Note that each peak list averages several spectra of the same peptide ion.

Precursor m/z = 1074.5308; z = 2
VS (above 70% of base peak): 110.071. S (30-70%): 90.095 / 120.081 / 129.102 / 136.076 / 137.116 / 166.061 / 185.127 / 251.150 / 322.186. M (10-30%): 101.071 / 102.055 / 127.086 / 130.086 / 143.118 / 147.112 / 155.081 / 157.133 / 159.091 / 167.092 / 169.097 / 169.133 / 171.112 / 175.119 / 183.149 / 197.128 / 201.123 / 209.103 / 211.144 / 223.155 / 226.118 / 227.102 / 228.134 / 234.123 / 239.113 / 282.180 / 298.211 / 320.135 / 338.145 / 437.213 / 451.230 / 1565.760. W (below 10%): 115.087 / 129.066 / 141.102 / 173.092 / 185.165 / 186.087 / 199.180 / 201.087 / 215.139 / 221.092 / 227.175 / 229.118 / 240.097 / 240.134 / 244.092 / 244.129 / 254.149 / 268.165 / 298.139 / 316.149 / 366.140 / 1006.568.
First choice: IHAEVPLSEM[Carbamyl]FGYATQLR[Carbamyl] (possible)
Explained peaks: 101.07 (Q immonium), 102.06 (E immonium), 110.07 (H immonium), 120.08 (F immonium), 136.08 (Y immonium), 223.16 (a2), 251.15 (b2), 320.14 (internal-HAE-H2O), 322.19 (b3), 338.15 (internal-HAE), 437.21 (internal-HAEV), 451.23 (b4)

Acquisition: The analysed material came from Escherichia coli. Ion dissociation was performed by HCD.